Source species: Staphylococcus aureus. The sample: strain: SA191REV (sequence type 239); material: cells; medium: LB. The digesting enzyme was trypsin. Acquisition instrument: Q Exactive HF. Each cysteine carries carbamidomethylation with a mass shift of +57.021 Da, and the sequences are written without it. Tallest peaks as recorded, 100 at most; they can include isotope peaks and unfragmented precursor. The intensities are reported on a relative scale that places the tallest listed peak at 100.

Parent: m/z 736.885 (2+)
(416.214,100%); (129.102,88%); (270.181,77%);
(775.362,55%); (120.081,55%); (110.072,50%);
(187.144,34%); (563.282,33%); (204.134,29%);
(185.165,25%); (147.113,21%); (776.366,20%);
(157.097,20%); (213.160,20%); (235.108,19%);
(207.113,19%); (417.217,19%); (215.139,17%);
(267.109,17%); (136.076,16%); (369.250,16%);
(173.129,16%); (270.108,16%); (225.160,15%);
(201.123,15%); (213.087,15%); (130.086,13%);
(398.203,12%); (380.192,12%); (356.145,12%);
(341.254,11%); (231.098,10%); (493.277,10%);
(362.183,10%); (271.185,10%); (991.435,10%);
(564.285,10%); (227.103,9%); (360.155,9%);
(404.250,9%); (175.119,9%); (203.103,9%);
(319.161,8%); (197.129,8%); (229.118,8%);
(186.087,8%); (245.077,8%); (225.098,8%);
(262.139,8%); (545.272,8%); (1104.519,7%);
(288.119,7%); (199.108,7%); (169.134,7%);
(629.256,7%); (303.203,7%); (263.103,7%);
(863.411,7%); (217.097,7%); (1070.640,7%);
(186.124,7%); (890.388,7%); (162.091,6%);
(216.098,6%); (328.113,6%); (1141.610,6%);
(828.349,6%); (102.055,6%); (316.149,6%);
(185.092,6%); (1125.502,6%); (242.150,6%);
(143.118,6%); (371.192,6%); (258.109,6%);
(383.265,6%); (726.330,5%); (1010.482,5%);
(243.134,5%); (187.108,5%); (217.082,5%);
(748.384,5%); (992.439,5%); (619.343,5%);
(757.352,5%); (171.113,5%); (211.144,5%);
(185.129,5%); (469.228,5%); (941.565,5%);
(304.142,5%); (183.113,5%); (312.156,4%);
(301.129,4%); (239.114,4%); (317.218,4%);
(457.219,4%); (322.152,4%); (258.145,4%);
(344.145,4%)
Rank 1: GVIVLTDPDFPGDK 99%
Monoisotopic mass: 1471.7559 Da
Intensity explained: 59%
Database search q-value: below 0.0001
Measured neutral mass: 1471.755 Da
Order not shown by the fragments: G1-V2, P8-D9
Marked peaks: 147.113 is y1, 262.139 is y2, 319.161 is y3, 416.214 is y4, 563.282 is y5, 775.362 is y7, 890.388 is y8, 991.435 is y9, 1104.519 is y10, 157.097 is b2, 270.181 is b3, 369.250 is b4, 130.086 is y1-NH3, 398.203 is y4-H2O, 545.272 is y5-H2O, 757.352 is y7-H2O, 129.102 is a2, 341.254 is a4, 185.092 is int. DP-CO, 185.165 is int. VI-CO, 187.144 is int. LT-CO, 197.129 is int. LT-H2O, 213.087 is int. DP, 213.160 is int. VI, 215.139 is int. LT, 217.082 is int. TD, 263.103 is int. DF, 270.108 is int. PGD, 328.113 is int. DPD, 360.155 is int. PDF, 629.256 is int. PDFPGD, 120.081 is F immonium, 271.185 is b3 13C, 417.217 is y4 13C, 564.285 is y5 13C, 776.366 is y7 13C, 992.439 is y9 13C
Probably mixed in: FSIDFDESQSIGK, 2+, precursor 736.85. Ions: 204.134 is y2, 235.108 is b2, 317.218 is y3, 404.250 is y4, 619.343 is y6, 748.384 is y7, 863.411 is y8, 1010.482 is y9, 1125.502 is y10